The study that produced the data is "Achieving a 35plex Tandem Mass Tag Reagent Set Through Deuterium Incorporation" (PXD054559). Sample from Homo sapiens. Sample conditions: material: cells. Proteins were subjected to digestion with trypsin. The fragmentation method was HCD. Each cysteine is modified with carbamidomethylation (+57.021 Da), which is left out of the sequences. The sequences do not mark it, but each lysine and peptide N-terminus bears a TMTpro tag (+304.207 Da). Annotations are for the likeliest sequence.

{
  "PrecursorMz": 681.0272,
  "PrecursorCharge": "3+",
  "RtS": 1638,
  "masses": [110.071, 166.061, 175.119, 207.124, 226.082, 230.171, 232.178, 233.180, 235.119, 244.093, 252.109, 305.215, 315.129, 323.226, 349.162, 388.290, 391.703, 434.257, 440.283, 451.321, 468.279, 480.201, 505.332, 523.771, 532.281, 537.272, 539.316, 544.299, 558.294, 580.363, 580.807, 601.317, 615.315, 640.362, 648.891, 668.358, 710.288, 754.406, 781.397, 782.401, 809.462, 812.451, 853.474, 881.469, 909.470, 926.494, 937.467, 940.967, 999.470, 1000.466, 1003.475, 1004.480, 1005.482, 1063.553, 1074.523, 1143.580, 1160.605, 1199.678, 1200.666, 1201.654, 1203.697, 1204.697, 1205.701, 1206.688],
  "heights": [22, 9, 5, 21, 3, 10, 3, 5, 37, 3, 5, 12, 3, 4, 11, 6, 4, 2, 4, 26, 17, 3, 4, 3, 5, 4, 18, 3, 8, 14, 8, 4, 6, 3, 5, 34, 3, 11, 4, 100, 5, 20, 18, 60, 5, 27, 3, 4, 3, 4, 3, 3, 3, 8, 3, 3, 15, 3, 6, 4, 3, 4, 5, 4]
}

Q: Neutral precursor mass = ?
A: Neutral mass: 2040.060 Da; formula: (m/z − 1.00728) × 3.

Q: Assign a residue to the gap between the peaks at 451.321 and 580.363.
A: Difference 129.042, in line with glutamate (E) (residue mass 129.043).

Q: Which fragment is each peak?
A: immonium H = 110.071; int. PH-CO = 207.124; int. EN-H2O = 226.082; int. PH = 235.119; int. EN = 244.093; int. HN = 252.109; intact tag = 305.215; int. AEN = 315.129; int. PHN = 349.162; a1 = 440.283; y1 = 451.321; b1 = 468.279; int. PHNM = 480.201; y6-NH3^2+ = 523.771; y6^2+ = 532.281; b2 = 539.316; b7^2+ = 558.294; y2 = 580.363; y7^2+ = 580.807; b8^2+ = 615.315; a3 = 640.362; b3 = 668.358; int. PHNMTE = 710.288; a4 = 754.406; b4 = 782.401; y4 = 812.451; a5 = 853.474; b5 = 881.469; y5-NH3 = 909.470; y5 = 926.494; y6 = 1063.553; y7-NH3 = 1143.580; y7 = 1160.605

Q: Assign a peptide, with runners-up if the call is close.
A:
* YAENVPHNMTEK, probability 0.99

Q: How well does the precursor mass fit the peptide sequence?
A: Calculated m/z: 681.0271; error: +0.1 ppm.

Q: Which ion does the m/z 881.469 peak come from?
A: Peak m/z 881.469 -> b5: the first 5 residues (YAENV), charge 1+.